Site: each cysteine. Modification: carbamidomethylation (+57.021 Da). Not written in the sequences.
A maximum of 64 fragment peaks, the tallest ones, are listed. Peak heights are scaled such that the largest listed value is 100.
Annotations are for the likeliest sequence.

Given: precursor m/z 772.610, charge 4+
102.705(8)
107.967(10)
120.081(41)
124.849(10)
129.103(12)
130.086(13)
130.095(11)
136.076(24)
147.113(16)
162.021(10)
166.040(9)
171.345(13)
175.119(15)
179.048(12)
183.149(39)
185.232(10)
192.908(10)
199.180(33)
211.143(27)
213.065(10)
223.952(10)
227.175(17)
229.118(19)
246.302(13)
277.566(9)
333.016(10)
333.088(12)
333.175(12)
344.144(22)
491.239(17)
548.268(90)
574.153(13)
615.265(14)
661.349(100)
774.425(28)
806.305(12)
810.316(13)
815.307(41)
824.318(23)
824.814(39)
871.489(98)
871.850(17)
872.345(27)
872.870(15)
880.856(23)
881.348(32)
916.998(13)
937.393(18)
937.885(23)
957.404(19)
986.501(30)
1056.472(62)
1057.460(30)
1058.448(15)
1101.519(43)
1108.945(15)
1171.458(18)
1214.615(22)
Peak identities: y1 (147.113), y3 (333.175), y5 (491.239), y6 (548.268), y7 (661.349), y8 (774.425), y9 (871.489), y10 (986.501), y12 (1214.615), b7 (957.404), b8 (1056.472), b14 2+ (824.318), b15 2+ (880.856), b16 2+ (937.393), y1-H2O (129.103), y1-NH3 (130.086), b14-H2O 2+ (815.307), b15-H2O 2+ (871.850), b15-NH3 2+ (872.345), internal PI-CO (183.149), internal LL-CO (199.180), internal PI (211.143), internal LL (227.175), internal LD (229.118), internal LDD (344.144), F immonium (120.081), b14 2+ M+1 (824.814)
Peptide matches: {"LHFHDCFVN(+0.98)GCDGSLLLDDPILGGTGEK": "moderate, 75%"}
Measured neutral mass: 3086.411 Da

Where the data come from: The study's record names Physcomitrium patens and Arabidopsis thaliana. Enzyme used for proteolysis: trypsin. Instrument of acquisition: Q Exactive.